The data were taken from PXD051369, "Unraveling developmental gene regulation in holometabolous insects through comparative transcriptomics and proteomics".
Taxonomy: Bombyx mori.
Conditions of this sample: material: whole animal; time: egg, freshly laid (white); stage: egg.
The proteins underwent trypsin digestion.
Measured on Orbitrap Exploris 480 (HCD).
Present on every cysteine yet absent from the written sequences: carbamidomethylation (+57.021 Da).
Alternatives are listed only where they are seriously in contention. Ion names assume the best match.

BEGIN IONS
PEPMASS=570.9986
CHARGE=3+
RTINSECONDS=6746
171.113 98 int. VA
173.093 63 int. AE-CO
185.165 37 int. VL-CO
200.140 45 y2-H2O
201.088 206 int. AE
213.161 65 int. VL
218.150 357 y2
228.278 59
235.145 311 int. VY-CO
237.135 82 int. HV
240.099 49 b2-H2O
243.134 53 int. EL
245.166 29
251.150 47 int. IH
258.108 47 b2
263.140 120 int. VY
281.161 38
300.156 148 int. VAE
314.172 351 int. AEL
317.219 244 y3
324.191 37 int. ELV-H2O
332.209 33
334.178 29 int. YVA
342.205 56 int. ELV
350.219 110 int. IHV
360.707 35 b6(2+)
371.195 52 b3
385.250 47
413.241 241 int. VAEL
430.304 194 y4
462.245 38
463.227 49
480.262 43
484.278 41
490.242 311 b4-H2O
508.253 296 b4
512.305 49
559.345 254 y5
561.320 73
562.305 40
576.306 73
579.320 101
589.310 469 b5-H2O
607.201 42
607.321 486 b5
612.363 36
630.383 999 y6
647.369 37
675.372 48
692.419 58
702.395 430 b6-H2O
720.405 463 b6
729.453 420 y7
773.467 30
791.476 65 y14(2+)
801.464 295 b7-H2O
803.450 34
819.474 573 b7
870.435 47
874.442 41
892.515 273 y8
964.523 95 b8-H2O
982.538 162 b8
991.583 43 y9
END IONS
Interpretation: EQIHVLVYVAELVAK
Probability correct: 99%
Modifications: none; Formula: C80H131N19O22; Theoretical neutral mass: 1709.9716 Da; Explained intensity: 89%; Bonds covered: 13 of 14; Species: Bombyx mori; Order taken from the database: A14-K15